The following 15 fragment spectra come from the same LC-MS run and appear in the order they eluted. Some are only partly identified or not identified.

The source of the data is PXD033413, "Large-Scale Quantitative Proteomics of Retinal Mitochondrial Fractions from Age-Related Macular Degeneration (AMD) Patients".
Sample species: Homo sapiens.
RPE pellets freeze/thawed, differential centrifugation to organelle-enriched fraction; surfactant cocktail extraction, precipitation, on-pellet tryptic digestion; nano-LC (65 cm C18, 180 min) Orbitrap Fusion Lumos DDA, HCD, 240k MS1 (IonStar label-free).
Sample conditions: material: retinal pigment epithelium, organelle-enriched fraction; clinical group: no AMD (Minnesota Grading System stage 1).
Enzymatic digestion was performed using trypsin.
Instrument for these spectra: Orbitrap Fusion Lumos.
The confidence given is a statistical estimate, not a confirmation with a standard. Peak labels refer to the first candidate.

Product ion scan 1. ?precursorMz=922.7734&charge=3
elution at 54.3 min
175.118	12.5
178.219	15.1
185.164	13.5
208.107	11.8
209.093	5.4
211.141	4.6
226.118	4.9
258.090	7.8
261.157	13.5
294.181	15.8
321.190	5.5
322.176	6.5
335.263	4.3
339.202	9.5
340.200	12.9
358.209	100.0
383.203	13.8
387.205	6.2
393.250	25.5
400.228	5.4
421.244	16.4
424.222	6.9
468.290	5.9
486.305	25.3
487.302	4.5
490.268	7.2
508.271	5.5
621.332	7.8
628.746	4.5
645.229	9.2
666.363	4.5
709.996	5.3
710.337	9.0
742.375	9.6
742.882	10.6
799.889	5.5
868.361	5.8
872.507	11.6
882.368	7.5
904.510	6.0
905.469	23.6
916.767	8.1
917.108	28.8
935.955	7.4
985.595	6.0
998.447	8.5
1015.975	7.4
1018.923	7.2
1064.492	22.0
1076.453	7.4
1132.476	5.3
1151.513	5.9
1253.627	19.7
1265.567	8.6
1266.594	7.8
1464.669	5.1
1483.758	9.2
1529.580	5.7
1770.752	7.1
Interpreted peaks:
  261.157 y3
  358.209 y4
  486.305 y5
  872.507 y8
  985.595 y9
  1483.758 y14
  742.375 y14^2+
  799.889 y15^2+
  935.955 y18^2+
  1015.975 y19^2+
  1064.492 y20^2+
  226.118 b2
  339.202 b3
  340.200 y4-H2O
  208.107 b2-H2O
  209.093 b2-NH3
  321.190 b3-H2O
  322.176 b3-NH3
  421.244 b4-NH3
  508.271 b5-NH3
  621.332 b6-H2O
  1151.513 b11-NH3
  1265.567 b12-H2O
  882.368 b17-H2O^2+
  1018.923 b19-H2O^2+
  1132.476 b21-NH3^2+
  916.767 precursor-H2O^3+
  917.108 precursor-NH3^3+
  258.090 int PC(cam)
  387.205 int LC(cam)L
  645.229 int PC(cam)GTNN(deam)
  742.882 y14^2+ 13C
Potential peptides: {"QPIVSNPC(cam)GTNN(deam)GGC(cam)SHLC(cam)LIKPGGK": 0.85}
Calculated mass: 2765.3047 Da
Intensity explained: 62%
Neutral mass: 2765.298 Da
Stretches of unproven order: Q1-P2, V4-N6, G9-N11, G13-H17, C19-I21, G24-K26

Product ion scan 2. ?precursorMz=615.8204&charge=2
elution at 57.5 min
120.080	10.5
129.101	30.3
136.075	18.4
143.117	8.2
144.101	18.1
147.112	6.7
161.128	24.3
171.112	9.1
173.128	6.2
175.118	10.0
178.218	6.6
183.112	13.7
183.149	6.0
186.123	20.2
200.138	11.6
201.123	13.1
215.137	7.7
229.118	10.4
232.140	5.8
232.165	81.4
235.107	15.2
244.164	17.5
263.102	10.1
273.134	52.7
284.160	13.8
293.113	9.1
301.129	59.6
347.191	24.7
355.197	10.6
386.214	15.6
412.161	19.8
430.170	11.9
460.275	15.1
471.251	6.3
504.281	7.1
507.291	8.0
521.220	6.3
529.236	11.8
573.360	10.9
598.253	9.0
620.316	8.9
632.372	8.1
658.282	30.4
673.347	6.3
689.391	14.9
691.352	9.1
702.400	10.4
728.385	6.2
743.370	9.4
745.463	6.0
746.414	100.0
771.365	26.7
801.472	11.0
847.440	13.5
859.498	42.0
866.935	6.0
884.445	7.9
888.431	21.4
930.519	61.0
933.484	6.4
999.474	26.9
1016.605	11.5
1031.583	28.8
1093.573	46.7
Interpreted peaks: none made
Potential peptides: not identified
Neutral mass: 1229.626 Da

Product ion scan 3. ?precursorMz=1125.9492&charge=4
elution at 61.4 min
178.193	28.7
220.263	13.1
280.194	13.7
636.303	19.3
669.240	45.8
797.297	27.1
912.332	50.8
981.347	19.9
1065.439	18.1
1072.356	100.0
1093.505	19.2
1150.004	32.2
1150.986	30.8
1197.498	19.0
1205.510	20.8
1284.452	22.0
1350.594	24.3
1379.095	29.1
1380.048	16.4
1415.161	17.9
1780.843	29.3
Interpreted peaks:
  636.303 y5
  1150.004 y20^2+
  1350.594 y23^2+
  1379.095 y24^2+
  669.240 b5
  797.297 b6
  912.332 b7
  1072.356 b8
  1284.452 b10
  1205.510 y21-NH3^2+
Potential peptides: {"HC(cam)NQEQDC(cam)PDGSDEAGC(cam)LQGLNEC(cam)LHNNGGC(cam)SHIC(cam)TDLK isolated at M+1": 0.55}
Neutral mass: 4499.768 Da (M+1 peak)

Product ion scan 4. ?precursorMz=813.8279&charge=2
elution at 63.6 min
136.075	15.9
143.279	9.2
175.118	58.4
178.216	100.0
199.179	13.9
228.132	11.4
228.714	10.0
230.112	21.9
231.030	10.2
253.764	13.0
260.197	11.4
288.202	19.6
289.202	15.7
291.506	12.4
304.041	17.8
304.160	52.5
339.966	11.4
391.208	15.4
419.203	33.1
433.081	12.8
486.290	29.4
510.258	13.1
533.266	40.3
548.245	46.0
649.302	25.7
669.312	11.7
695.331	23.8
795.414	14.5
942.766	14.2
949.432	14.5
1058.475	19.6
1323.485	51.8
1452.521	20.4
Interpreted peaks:
  175.118 y1
  304.160 y2
  695.331 y5
  533.266 y8^2+
  304.041 b2
  433.081 b3
  1323.485 b10
  1452.521 b11
  949.432 y7-NH3
  136.075 imm(Y)
Potential peptides: {"C(pyrocam)C(cam)EEVRDYVEER": 0.90}
Calculated mass: 1625.6450 Da
Intensity explained: 39%
Neutral mass: 1625.641 Da
Stretches of unproven order: C1-C2, V5-D7, Y8-E10

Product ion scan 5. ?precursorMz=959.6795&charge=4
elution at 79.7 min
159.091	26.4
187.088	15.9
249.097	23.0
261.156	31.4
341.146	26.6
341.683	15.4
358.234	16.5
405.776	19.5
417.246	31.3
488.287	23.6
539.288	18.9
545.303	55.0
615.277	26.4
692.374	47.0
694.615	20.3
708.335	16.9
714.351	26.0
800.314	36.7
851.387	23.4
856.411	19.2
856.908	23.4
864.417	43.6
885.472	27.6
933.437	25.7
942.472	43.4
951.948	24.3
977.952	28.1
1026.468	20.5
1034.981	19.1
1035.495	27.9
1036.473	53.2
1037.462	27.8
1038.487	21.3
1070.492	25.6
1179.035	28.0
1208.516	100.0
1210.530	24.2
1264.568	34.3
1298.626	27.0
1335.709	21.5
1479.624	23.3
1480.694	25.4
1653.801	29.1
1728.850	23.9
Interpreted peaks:
  261.156 y2
  417.246 y4
  488.287 y5
  545.303 y6
  692.374 y7
  864.417 y9
  1036.473 y11
  1208.516 y13
  1479.624 y16
  1037.462 y33^3+
  1728.850 b16
  1034.981 b20^2+
  1264.568 b25^2+
  708.335 b6-NH3
  856.411 b16-NH3^2+
  933.437 b18-NH3^2+
  1026.468 b20-NH3^2+
  341.146 int PGAD
  159.091 imm(W)
  856.908 b16-NH3^2+ 13C
Potential peptides: {"WPDVARPPFNPHGGAEPGADSAEGDVGDGDGDFGAGVNK isolated at M+1": 0.90}
Calculated mass: 3833.6942 Da
Intensity explained: 53%
Neutral mass: 3834.689 Da (M+1 peak)
Stretches of unproven order: W1-R6, P7-E16, P17-D20, S21-E23, G24-D25, G27-D28, G29-D30, G31-D32, G36-V37, N38-K39

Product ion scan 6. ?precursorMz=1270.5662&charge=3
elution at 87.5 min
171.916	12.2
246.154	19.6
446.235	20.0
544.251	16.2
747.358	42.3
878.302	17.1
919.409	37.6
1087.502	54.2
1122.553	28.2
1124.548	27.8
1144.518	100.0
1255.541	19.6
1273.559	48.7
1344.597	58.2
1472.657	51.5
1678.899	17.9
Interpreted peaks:
  246.154 y2
  446.235 y4
  747.358 y7
  919.409 y9
  1087.502 y11
  544.251 y11^2+
  1144.518 y12
  1273.559 y13
  1344.597 y14
  1472.657 y15
  1255.541 y13-H2O
Potential peptides: {"VGDSVDAEGPAGDSVDAEGPLGDNIQAEGPAGDSVDAEGR(me)": 0.35}
Neutral mass: 3808.677 Da

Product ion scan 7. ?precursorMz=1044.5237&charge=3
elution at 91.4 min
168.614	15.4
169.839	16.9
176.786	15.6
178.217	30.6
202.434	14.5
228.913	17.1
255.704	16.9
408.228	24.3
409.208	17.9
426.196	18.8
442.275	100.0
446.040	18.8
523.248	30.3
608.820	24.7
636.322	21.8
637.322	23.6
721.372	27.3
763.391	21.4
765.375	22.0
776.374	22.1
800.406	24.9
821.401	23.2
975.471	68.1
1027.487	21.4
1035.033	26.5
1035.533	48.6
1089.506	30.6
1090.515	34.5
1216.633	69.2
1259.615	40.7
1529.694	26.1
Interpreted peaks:
  763.391 y7
  975.471 y9
  1089.506 y10
  1259.615 y12
  776.374 b7
  1216.633 b11
  608.820 b11^2+
  721.372 b14^2+
  1090.515 y10 13C
Potential peptides: {"HRPGAQEVLIDPGALTTN(deam)GINPDTSTEIGR isolated at M+1": 0.60}
Neutral mass: 3130.549 Da (M+1 peak)

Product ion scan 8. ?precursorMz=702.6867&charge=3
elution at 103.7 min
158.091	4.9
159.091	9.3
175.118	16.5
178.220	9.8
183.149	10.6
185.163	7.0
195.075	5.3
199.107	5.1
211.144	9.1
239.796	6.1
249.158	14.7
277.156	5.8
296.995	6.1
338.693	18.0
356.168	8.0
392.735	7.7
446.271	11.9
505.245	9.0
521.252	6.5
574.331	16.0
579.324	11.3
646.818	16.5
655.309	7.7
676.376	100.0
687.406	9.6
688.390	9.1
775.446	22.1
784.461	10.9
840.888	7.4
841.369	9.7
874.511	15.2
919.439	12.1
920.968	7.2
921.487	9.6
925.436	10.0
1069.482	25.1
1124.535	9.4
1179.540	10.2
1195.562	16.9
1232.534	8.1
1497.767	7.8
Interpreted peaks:
  175.118 y1
  579.324 y4
  676.376 y5
  338.693 y5^2+
  775.446 y6
  874.511 y7
  655.309 b7
  841.369 b9
  1069.482 b11
  1232.534 b12
  158.091 y1-NH3
  199.107 int PT
  249.158 int IY-CO
  277.156 int IY
Potential peptides: {"SGPPTSQADLDYVVPQIYR": 0.90}
Calculated mass: 2105.0429 Da
Intensity explained: 50%
Neutral mass: 2105.038 Da
Stretches of unproven order: S1-Q7, A8-D9, L10-D11, Q16-Y18

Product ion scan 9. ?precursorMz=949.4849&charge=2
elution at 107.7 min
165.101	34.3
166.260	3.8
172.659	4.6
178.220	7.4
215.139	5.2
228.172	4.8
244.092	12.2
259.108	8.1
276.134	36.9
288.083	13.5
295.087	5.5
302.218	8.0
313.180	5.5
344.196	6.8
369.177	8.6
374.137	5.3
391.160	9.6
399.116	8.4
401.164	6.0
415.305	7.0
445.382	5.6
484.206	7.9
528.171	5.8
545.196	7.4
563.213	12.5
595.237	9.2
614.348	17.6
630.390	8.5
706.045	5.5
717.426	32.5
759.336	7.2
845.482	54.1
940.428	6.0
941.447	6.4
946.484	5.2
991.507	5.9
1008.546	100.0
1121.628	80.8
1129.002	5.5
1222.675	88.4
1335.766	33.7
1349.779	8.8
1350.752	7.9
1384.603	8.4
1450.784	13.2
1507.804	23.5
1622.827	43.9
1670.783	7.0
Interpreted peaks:
  302.218 y2
  415.305 y3
  630.390 y5
  717.426 y6
  845.482 y7
  1008.546 y8
  1121.628 y9
  1222.675 y10
  1335.766 y11
  1450.784 y12
  1507.804 y13
  1622.827 y14
  276.134 b2
  391.160 b3
  563.213 b5
  991.507 y8-NH3
  259.108 b2-NH3
  374.137 b3-NH3
  545.196 b5-H2O
  759.336 b7-H2O
  215.139 int LT
  244.092 int QD
  288.083 int DGD
  401.164 int DGDL
Potential peptides: {"FQDGDLTLYQSNTILR(me)": 0.90}
Calculated mass: 1896.9581 Da
Intensity explained: 76%
Neutral mass: 1896.955 Da
Stretches of unproven order: F1-Q2, N12-T13, L15-R16

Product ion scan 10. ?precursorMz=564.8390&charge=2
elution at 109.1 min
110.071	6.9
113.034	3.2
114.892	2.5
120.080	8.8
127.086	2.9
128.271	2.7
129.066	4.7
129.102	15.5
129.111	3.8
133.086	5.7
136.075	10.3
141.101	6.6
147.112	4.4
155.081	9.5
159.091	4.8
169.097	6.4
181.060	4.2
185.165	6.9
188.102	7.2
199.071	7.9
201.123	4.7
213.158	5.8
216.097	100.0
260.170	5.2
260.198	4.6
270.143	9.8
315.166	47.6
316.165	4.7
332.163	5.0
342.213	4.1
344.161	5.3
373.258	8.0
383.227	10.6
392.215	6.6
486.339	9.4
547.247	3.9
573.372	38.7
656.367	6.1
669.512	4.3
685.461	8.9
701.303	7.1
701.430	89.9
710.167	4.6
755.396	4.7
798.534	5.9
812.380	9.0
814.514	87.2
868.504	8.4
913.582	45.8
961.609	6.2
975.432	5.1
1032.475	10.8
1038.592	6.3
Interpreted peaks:
  260.170 y2
  373.258 y3
  486.339 y4
  573.372 y5
  701.430 y6
  814.514 y7
  913.582 y8
  216.097 b2
  315.166 b3
  342.213 y6-H2O^2+
  199.071 b2-NH3
  188.102 a2
  185.165 int VI-CO
  201.123 int SL
  213.158 int VI
Potential peptides: {"TNVIQSLLAR(me)": 0.90}
Calculated mass: 1127.6663 Da
Intensity explained: 66%
Neutral mass: 1127.663 Da
Stretches of unproven order: T1-N2, A9-R10

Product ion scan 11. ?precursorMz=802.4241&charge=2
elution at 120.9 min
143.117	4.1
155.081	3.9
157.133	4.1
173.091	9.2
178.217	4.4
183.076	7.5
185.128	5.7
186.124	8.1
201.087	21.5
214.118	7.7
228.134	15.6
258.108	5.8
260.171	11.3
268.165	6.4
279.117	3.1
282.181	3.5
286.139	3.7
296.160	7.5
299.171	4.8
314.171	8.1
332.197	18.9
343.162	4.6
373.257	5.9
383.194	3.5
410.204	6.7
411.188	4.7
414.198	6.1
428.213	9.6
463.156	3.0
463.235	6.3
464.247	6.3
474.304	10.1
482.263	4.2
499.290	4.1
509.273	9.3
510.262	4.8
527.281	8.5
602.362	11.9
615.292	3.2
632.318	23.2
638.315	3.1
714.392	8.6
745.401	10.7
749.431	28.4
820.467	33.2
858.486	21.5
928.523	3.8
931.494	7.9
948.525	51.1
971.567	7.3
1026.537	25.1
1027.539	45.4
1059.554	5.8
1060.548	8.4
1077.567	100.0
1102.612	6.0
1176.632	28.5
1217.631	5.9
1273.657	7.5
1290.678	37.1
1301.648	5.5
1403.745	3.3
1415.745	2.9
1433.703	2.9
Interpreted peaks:
  260.171 y2
  373.257 y3
  474.304 y4
  602.362 y5
  749.431 y6
  820.467 y7
  948.525 y8
  1077.567 y9
  1176.632 y10
  1290.678 y11
  201.087 b2
  314.171 b3
  428.213 b4
  527.281 b5
  931.494 y8-NH3
  1059.554 y9-H2O
  1060.548 y9-NH3
  1273.657 y11-NH3
  183.076 b2-H2O
  296.160 b3-H2O
  410.204 b4-H2O
  411.188 b4-NH3
  509.273 b5-H2O
  510.262 b5-NH3
  638.315 b6-H2O
  173.091 a2
  499.290 a5
  157.133 int AI-CO
  185.128 int AI
  186.124 int NV-CO
  214.118 int NV
  228.134 int IN
  258.108 int EQ
  299.171 int AIN
  343.162 int NVE
Potential peptides: {"EAINVEQAFQTIAR(me)": 0.90}
Calculated mass: 1602.8366 Da
Intensity explained: 67%
Neutral mass: 1602.834 Da
Stretches of unproven order: E1-A2, A13-R14

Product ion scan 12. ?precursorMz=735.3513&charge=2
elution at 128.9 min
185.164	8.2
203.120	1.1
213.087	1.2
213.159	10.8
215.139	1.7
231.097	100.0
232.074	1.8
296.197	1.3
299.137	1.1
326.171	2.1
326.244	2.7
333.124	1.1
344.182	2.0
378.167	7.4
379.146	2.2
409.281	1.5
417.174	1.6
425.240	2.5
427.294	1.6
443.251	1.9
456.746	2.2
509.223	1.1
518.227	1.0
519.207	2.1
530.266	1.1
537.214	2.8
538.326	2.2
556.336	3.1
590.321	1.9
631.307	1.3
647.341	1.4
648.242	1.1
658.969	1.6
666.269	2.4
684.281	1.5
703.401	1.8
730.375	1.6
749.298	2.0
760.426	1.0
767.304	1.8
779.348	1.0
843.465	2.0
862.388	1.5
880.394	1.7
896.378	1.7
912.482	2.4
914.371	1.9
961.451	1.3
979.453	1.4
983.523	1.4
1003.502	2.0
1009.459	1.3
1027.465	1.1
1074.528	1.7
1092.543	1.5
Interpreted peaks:
  231.097 y2
  378.167 y3
  767.304 y7
  914.371 y8
  213.159 b2
  326.244 b3
  427.294 b4
  556.336 b5
  703.401 b6
  760.426 b7
  1092.543 b10
  213.087 y2-H2O
  749.298 y7-H2O
  409.281 b4-H2O
  538.326 b5-H2O
  843.465 b8-H2O
  1003.502 b9-H2O
  1074.528 b10-H2O
  185.164 a2
  215.139 int IT
  232.074 int C(cam)A
  326.171 int ITE-H2O
  333.124 int TC(cam)A
  344.182 int ITE
  379.146 int C(cam)AF
  443.251 int VITE
Potential peptides: {"IVITEFGTC(cam)AFPD": 0.99}
Calculated mass: 1468.6908 Da
Intensity explained: 79%
Neutral mass: 1468.688 Da
Stretches of unproven order: I1-V2, T8-A10, P12-D13

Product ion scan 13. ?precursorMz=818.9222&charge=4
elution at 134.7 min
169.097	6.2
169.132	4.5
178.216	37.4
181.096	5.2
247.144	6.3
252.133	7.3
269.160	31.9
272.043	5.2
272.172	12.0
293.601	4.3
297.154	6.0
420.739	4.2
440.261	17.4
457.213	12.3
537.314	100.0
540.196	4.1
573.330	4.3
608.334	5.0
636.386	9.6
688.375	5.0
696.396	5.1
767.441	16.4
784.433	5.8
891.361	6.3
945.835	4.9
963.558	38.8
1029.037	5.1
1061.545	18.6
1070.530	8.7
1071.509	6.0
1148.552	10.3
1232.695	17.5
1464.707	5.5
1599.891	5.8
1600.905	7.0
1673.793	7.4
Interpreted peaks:
  272.172 y2
  440.261 y4
  537.314 y5
  269.160 y5^2+
  636.386 y6
  1070.530 y10
  1673.793 y15
  696.396 b8
  767.441 b9
  963.558 b11
  1232.695 b14
  1599.891 b19
  608.334 b7-NH3
  169.097 int PA
  247.144 int FV
  297.154 int PAAG
  457.213 int PLMD
  1600.905 b19 13C
Potential peptides: {"KPAAGLSAAPVPTAPAAGAPLMDFGN(deam)DFVPPAPR": 0.40}
Neutral mass: 3271.660 Da

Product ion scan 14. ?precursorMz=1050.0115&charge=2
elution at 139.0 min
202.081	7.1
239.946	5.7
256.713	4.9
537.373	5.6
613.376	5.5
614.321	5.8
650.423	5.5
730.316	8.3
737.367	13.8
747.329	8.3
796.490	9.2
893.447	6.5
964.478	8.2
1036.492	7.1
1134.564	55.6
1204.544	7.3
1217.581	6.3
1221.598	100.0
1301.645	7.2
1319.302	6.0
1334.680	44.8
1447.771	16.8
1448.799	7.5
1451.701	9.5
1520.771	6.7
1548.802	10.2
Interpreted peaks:
  737.367 y5
  1134.564 y9
  1221.598 y10
  1334.680 y11
  1447.771 y12
  1548.802 y13
  202.081 b2
  747.329 b7-H2O
Potential peptides: {"SNFDSTLISPNSVFSQWR(me)": 0.35}
Neutral mass: 2098.008 Da

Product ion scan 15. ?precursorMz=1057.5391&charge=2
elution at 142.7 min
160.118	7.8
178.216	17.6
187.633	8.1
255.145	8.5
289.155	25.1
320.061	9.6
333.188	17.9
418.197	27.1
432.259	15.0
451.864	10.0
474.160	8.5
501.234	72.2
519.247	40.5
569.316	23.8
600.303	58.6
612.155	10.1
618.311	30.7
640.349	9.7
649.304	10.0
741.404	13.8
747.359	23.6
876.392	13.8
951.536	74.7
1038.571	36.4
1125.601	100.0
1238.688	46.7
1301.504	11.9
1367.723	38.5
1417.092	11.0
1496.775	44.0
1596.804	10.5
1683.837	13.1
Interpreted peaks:
  333.188 y3
  432.259 y4
  569.316 y5
  640.349 y6
  741.404 y7
  951.536 y9
  1038.571 y10
  1125.601 y11
  1238.688 y12
  1367.723 y13
  1496.775 y14
  289.155 b2
  418.197 b3
  519.247 b4
  618.311 b5
  747.359 b6
  876.392 b7
  501.234 b4-H2O
  600.303 b5-H2O
Potential peptides: {"(fo)-LFETVEELSSPLTAHVTGR": 0.90}
Calculated mass: 2113.0691 Da
Intensity explained: 84%
Neutral mass: 2113.064 Da
Stretches of unproven order: L1-F2, P11-L12, T17-R19